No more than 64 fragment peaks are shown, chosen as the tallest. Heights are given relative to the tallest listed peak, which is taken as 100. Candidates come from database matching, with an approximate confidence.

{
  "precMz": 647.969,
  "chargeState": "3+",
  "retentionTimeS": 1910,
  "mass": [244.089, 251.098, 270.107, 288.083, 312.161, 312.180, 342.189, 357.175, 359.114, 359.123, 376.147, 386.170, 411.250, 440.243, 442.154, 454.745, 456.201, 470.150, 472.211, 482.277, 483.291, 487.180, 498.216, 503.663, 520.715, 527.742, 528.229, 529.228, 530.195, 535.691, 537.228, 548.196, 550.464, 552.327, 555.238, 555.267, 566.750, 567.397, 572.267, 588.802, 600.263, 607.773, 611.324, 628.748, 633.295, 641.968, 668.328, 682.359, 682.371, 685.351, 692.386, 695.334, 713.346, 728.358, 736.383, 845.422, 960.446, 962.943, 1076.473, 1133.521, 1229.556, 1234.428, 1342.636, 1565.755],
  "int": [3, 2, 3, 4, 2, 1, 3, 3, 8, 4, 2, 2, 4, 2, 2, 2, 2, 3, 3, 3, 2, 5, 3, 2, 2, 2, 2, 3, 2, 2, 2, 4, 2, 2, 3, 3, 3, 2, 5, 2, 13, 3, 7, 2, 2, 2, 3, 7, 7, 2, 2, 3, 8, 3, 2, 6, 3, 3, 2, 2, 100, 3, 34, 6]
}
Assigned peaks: y2 +HR = 312.180, y3 +V = 411.250, y4 +A = 482.277, y5 +E = 611.324, y6 +A = 682.359, y7 +Y = 845.422, y8 +D = 960.446, y10^2 +GD = 566.750, y11 +P = 1229.556, y12 +L = 1342.636, y13^2 +I = 728.358, b3 +AGD = 244.089, b4 +D = 359.123, b5 +Q = 487.180, b6 +I = 600.263, b7 +L = 713.346, y8-NH3^2 = 472.211, y9-H2O^2 = 529.228, y14-H2O = 1565.755, b5-NH3 = 470.150, b7-H2O = 695.334, a6 = 572.267, a7 = 685.351, precursor-H2O^3 = 641.968, PGD internal = 270.107, GDD internal = 288.083, DQI internal = 357.175, PGDDY internal = 548.196
Ranking:
* AGDDQILPGDDYAEAVHR, confident, 99%
Chemical formula: C82H124N24O31
Calculated monoisotopic mass: 1940.8864 Da
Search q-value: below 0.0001
From protein: Alpha/beta hydrolase family protein (CCNA_03134, A0A0H3CAU8)
Neutral mass: 1940.885 Da

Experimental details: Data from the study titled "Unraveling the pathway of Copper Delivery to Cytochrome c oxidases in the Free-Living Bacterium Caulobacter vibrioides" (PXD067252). Source organism: Caulobacter vibrioides NA1000. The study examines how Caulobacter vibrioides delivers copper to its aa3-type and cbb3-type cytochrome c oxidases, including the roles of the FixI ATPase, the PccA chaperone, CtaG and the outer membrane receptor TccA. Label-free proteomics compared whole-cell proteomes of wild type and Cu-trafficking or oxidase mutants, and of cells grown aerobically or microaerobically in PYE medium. Sample details: strain: NA1000; material: whole cells. Cleavage enzyme: trypsin. The instrument used was timsTOF Pro.